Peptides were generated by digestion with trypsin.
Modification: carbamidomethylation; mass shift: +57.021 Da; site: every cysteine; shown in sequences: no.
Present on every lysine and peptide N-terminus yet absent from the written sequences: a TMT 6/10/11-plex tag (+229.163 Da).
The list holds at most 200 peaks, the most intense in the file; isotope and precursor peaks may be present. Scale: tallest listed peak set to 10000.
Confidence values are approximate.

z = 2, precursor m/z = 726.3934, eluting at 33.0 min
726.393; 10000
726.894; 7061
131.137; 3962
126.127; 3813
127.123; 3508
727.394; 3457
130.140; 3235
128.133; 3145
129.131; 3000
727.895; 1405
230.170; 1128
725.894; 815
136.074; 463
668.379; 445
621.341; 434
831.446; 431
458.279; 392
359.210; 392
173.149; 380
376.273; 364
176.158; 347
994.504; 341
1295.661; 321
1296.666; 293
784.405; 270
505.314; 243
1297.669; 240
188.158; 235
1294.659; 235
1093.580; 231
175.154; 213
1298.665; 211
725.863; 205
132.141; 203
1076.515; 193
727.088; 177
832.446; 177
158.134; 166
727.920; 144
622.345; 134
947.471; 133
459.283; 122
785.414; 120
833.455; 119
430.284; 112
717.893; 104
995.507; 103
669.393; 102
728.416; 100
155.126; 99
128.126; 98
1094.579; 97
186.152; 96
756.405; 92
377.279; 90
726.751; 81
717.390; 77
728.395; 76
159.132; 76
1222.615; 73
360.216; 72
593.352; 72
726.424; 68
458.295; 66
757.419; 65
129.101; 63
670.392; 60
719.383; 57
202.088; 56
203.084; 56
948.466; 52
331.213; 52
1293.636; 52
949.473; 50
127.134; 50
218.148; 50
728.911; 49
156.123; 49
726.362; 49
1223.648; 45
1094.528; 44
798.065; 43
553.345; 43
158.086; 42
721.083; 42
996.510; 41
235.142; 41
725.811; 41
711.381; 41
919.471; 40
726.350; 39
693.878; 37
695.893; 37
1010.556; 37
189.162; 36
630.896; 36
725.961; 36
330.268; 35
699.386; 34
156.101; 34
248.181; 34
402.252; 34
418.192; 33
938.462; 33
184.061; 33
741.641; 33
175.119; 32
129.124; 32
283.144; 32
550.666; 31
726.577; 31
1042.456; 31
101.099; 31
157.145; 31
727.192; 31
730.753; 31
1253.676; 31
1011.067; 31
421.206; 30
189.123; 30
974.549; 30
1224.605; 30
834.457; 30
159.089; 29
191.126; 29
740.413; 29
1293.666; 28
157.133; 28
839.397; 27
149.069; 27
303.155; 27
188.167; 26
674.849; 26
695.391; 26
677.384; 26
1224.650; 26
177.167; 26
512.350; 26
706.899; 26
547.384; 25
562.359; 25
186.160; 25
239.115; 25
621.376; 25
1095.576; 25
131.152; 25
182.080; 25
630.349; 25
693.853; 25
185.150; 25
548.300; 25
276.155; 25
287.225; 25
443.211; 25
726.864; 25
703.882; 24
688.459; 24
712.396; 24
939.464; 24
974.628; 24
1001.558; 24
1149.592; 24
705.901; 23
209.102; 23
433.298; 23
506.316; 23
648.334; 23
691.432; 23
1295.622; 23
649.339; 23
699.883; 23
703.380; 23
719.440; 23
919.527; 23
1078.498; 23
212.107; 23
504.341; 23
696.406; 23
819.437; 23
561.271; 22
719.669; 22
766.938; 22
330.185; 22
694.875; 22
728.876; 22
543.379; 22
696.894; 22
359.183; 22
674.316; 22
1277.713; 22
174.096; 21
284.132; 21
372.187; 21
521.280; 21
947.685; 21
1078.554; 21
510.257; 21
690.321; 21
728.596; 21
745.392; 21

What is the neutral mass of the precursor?
1450.772 Da, from (m/z − 1.00728) × 2.

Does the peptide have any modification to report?
None to report.

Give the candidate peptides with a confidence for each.
EVYYYEK (secure)

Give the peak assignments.
376.273 y1
505.314 y2
668.379 y3
831.446 y4
994.504 y5
1093.580 y6
359.210 b1
458.279 b2
621.341 b3
784.405 b4
947.471 b5
1076.515 b6
331.213 a1
430.284 a2
593.352 a3
756.405 a4
919.471 a5
717.390 p-H2O++
717.893 p-NH3++
726.393 p++
136.074 imm. Y
230.170 cleaved tag
126.127 reporter ion
127.123 reporter ion
127.134 reporter ion
128.126 reporter ion
128.133 reporter ion
129.131 reporter ion
130.140 reporter ion
131.137 reporter ion
131.152 reporter ion
132.141 reporter ion M+1
360.216 b1 M+1
377.279 y1 M+1
459.283 b2 M+1
506.316 y2 M+1
622.345 b3 M+1
785.414 b4 M+1
832.446 y4 M+1
833.455 y4 M+2
834.457 y4 M+3
948.466 b5 M+1
949.473 b5 M+2
995.507 y5 M+1
996.510 y5 M+2
1094.579 y6 M+1
1095.576 y6 M+2

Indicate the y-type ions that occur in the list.
y1, y2, y3, y4, y5 and y6.